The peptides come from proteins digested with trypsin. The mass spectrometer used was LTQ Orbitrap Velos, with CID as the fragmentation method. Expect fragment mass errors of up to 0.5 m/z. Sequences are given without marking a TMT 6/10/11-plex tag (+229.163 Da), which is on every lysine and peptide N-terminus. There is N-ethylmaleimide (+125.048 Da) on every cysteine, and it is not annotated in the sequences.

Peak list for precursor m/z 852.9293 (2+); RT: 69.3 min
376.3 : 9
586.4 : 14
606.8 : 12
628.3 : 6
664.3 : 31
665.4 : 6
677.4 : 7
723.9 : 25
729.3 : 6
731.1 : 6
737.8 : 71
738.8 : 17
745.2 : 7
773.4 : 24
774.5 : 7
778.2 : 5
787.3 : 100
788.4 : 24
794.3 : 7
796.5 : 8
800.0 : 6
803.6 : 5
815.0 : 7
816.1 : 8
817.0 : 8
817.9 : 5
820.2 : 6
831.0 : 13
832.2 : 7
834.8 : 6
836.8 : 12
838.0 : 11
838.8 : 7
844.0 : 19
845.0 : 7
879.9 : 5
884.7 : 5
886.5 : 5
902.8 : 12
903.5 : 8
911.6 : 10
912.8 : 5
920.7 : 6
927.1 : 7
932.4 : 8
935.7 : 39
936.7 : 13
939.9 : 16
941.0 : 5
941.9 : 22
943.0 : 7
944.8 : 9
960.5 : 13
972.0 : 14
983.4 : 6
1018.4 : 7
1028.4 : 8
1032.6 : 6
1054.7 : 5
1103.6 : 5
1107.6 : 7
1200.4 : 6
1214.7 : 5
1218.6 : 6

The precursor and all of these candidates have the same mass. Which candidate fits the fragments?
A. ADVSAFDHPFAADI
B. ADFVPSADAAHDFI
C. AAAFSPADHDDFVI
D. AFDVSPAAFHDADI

Chosen: C (AAAFSPADHDDFVI). Totals of matched b and y ions: 5 for A, 4 for B, 10 for C and 2 for D.

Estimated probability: 99%
Fragment annotation: {"y6": 745.2, "y9": 1028.4, "b5": 677.4, "b8": 960.5, "b10 2+": 606.8, "b11 2+": 664.3, "b12 2+": 737.8, "b13 2+": 787.3, "parent-H2O 2+": 844.0}